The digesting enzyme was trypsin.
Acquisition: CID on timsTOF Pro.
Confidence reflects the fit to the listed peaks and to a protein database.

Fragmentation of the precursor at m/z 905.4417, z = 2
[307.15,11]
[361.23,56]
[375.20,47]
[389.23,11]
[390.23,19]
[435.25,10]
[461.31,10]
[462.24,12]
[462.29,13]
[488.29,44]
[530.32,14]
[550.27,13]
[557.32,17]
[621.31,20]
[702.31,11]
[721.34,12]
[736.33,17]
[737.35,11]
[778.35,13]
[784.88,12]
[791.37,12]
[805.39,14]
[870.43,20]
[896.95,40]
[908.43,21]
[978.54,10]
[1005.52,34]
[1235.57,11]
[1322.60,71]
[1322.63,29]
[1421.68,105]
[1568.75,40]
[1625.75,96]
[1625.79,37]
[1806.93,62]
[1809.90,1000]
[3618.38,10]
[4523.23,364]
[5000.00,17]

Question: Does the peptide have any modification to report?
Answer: Yes - carbamidomethylation on C16.

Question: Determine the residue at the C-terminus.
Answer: Lysine, K.

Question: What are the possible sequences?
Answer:
- AIGFVSDDVGLDADKC[Carbamidomethyl]K, probability 0.99

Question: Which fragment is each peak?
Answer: y2 = 307.15, a4 = 361.23, b4 = 389.23, y3 = 435.25, b5 = 488.29, y4 = 550.27, b6-H2O = 557.32, y5 = 621.31, y6 = 736.33, y14++ = 784.88, b8 = 805.39, parent-NH3++ = 896.95, y9 = 1005.52, y11 = 1235.57, y12 = 1322.60, y13 = 1421.68, y14 = 1568.75, y15 = 1625.75, parent = 1809.90

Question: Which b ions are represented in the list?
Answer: b4, b5 and b8.